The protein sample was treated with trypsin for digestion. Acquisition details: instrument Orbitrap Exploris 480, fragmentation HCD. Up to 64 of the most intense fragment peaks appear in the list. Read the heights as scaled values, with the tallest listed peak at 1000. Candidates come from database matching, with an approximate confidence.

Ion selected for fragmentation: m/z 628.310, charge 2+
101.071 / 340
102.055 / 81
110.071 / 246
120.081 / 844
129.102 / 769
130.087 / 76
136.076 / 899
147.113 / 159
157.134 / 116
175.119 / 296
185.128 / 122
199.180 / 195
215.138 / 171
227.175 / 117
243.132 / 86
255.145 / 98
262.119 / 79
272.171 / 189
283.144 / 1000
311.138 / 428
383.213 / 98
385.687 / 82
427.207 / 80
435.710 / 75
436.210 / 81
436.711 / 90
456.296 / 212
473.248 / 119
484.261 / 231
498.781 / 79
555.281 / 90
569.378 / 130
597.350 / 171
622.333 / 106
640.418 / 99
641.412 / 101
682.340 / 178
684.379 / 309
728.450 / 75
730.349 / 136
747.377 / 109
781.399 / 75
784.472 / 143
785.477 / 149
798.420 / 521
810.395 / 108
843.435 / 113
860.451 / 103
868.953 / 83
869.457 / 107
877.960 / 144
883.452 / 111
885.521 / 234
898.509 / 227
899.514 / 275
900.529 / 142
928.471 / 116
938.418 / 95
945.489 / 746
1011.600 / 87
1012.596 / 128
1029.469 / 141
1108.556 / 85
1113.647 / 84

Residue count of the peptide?
10 residues.

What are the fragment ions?
110.071 (imm. H); 120.081 (imm. F); 136.076 (imm. Y); 175.119 (y1); 215.138 (int(LT)); 262.119 (int(FN)); 283.144 (a2); 311.138 (b2); 383.213 (y3); 473.248 (y8 2+); 484.261 (y4); 597.350 (y5); 684.379 (y6); 781.399 (y7-NH3); 798.420 (y7); 928.471 (y8-NH3); 945.489 (y8); 1108.556 (y9)

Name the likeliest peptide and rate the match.
FYFNSLTAHR 90%
Further peaks fit a co-eluting peptide: KTELC[+57.0215]HTLNGSALALPR (3+), giving 272.171 (y2); 456.296 (y4); 569.378 (y5); 640.418 (y6); 784.472 (y8); 898.509 (y9); 1011.600 (y10)